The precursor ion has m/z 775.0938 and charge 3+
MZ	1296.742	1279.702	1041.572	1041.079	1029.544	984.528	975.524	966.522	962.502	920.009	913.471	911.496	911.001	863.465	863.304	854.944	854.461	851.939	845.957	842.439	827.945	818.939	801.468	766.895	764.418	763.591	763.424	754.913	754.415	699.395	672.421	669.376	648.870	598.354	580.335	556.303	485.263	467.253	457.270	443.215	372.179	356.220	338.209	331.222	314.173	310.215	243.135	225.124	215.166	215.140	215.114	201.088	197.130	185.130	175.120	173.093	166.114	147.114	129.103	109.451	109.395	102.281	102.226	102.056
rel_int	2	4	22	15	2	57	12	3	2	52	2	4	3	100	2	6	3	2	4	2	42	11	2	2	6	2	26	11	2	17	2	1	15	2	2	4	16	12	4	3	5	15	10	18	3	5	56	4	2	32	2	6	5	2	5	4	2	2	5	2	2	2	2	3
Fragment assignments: 175.120 y1, 331.222 y2, 166.114 y2++, 672.421 y5, 1296.742 y11, 648.870 y11++, 699.395 y12++, 763.424 y13++, 827.945 y14++, 863.465 y15++, 920.009 y16++, 984.528 y17++, 1041.079 y18++, 243.135 b2, 356.220 b3, 485.263 b4, 598.354 b5, 215.114 y3-NH3++, 1279.702 y11-NH3, 754.415 y13-H2O++, 754.913 y13-NH3++, 818.939 y14-H2O++, 854.461 y15-H2O++, 854.944 y15-NH3++, 911.001 y16-H2O++, 911.496 y16-NH3++, 975.524 y17-H2O++, 225.124 b2-H2O, 338.209 b3-H2O, 467.253 b4-H2O, 580.335 b5-H2O, 102.056 a1, 215.140 a2, 457.270 a4, 173.093 internal AE-CO, 185.130 internal LA, 201.088 internal AE, 314.173 internal ELA, 443.215 internal ELAE, 1041.572 y18++ isotope
Best hit: ELIELAEQTPAAVE[+14.0157]E[+14.0157]LIDRR, probability 0.50; else ELIELAEQTPAAVE[+14.0157]ELID[+14.0157]RR, probability 0.15; else ELIELAEQTPAAVEE[+14.0157]LID[+14.0157]RR, probability 0.15; else none of these, probability 0.20
Localization is not certain.
From protein: Methionine--tRNA ligase (metG, A0A1M6HVC8)
Location: 383-402

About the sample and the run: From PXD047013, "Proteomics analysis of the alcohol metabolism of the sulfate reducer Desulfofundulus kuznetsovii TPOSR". Species of origin: Desulfofundulus sp. TPOSR. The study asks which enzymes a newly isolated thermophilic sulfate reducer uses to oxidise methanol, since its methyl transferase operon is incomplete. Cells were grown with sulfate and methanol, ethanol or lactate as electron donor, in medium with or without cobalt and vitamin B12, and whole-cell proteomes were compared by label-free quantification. Sample details: strain: TPOSR (DSM 110707); genome: GCF_011393055.1; material: cells; treatment: lactate (20 mM) as electron donor; time: mid-exponential phase. The enzyme used for digestion was trypsin. Instrument: Orbitrap Exploris 480; fragmentation: HCD.